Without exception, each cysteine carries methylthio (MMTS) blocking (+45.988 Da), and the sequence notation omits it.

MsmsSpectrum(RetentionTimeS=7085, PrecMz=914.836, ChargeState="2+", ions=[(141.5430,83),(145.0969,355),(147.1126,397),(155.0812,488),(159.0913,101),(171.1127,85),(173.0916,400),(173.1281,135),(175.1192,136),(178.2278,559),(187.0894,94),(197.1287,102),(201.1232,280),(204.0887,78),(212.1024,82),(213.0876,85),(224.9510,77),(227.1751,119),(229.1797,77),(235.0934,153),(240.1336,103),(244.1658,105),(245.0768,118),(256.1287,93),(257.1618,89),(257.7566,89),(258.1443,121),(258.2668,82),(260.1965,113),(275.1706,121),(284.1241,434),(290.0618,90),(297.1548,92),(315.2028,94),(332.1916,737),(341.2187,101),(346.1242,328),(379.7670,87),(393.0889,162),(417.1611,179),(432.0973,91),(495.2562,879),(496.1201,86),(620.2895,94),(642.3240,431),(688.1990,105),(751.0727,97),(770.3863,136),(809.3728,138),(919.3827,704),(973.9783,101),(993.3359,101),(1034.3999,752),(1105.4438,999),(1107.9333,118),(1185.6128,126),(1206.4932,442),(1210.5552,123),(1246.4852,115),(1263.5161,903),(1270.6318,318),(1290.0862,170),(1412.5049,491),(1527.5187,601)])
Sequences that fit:
#1 ATEDCGTADCQFYGQK (confident)
Modified residues: only the fixed ones; Elemental formula: C73H109N19O28S4; Explained intensity: 68%; Bonds covered: 14 of 15; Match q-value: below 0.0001; Protein match: Zinc finger protein castor homolog 1 (Casz1, Q9CWL2); Location: 590-605; Species: Mus musculus
Peak assignments:
* 145.0969 = a2
* 147.1126 = y1
* 155.0812 = b2-H2O
* 173.0916 = b2
* 245.0768 = internal ED
* 257.1618 = y2-H2O
* 258.1443 = y2-NH3
* 275.1706 = y2
* 284.1241 = b3-H2O
* 332.1916 = y3
* 346.1242 = internal TED
* 393.0889 = internal DCQ
* 417.1611 = b4
* 495.2562 = y4
* 642.3240 = y5
* 770.3863 = y6
* 919.3827 = y7
* 1034.3999 = y8
* 1105.4438 = y9
* 1206.4932 = y10
* 1246.4852 = y11-NH3
* 1263.5161 = y11
* 1412.5049 = y12
* 1527.5187 = y13

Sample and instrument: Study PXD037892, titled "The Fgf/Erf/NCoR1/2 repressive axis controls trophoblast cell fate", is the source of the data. organism=Mus musculus. Experimental condition: strain: TSGFP trophoblast stem cell line; material: trophoblast stem cells; genotype: Tbl1x-3xFlag overexpression; treatment: PD0325901; dose: 3 µM; extract: anti-FLAG co-immunoprecipitation of nuclear extract, on-bead digest; method: Orbitrap Fusion Lumos. The protein sample was treated with trypsin for digestion. The fragments were produced by HCD.